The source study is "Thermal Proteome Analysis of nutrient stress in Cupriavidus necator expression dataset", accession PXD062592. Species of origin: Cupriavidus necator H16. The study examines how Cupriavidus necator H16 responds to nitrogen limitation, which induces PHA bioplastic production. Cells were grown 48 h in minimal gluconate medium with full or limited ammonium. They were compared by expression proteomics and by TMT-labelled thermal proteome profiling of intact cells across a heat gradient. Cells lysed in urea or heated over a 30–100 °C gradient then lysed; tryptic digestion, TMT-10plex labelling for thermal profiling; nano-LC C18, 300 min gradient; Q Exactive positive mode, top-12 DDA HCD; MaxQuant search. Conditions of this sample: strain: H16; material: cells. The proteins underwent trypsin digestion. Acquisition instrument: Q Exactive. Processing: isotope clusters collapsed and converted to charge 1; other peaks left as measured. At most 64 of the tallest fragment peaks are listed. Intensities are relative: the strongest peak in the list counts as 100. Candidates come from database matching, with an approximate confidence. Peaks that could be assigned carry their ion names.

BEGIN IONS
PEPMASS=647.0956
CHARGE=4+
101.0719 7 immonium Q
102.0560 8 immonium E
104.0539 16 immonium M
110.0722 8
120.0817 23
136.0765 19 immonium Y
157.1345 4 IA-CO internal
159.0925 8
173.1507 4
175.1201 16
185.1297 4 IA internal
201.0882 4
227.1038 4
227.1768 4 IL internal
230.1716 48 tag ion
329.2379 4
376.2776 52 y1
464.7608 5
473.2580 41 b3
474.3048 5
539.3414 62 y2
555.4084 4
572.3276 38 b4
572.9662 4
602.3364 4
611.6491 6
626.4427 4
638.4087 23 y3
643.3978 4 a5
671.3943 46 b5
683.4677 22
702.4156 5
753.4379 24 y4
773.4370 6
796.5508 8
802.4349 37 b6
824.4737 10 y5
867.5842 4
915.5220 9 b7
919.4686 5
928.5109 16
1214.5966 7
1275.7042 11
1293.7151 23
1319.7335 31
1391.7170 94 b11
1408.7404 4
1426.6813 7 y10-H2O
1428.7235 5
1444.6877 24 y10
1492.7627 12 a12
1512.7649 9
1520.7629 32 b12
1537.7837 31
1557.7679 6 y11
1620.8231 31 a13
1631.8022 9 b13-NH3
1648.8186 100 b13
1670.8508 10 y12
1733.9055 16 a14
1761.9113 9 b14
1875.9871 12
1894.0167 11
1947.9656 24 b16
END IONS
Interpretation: [TMT6plex]-GADVVMILLPDEQIADVYK[TMT6plex], carrying a calcium ion in place of two protons (+37.947 Da) at an undetermined site
Reliability: strong, 90%
Taxon: Cupriavidus necator
Precursor neutral mass: 2584.353 Da